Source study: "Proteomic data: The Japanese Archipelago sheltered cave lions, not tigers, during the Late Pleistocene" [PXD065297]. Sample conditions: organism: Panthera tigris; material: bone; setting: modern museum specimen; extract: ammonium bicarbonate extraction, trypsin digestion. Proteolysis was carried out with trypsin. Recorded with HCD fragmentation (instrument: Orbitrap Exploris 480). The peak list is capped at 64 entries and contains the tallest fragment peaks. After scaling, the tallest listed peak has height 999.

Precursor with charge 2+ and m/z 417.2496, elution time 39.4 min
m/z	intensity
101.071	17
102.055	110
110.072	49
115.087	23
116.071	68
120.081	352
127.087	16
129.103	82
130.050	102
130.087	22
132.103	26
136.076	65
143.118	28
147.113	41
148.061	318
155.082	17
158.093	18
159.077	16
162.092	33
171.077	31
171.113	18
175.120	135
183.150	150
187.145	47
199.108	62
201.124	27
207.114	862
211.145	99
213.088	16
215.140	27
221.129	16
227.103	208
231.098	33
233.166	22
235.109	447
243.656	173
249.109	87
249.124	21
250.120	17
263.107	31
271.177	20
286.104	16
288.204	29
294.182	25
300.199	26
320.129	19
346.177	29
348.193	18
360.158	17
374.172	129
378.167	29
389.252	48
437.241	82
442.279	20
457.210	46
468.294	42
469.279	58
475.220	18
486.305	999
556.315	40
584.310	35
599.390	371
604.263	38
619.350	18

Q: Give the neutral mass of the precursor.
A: The m/z less the proton mass (1.00728), all multiplied by 2, is 832.485 Da.

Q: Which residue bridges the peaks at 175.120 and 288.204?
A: The residue matching the gap of 113.084 is leucine or isoleucine (L/I), residue mass 113.084.

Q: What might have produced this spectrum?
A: SFLPTLR - 0.98

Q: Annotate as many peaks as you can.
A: imm. F (120.08) | y1-NH3 (158.09) | int. PT-CO (171.11) | y1 (175.12) | int. LP-CO (183.15) | int. TL-CO (187.15) | int. PT (199.11) | a2 (207.11) | int. LP (211.15) | int. TL (215.14) | b2 (235.11) | y4++ (243.66) | y2-NH3 (271.18) | y2 (288.20) | y5++ (300.20) | b3 (348.19) | y3 (389.25) | y4-H2O (468.29) | y4-NH3 (469.28) | y4 (486.31) | y5 (599.39)

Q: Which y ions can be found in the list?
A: y1, y2, y3, y4 and y5.

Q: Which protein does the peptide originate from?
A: Biglycan (BGN, A0A8C8XXM3, Panthera leo), residues 275 to 281; number of other genes with the same peptide: 3.

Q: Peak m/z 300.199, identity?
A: The peak at m/z 300.199 belongs to y5++, i.e. the last 5 residues (LPTLR), charge 2+.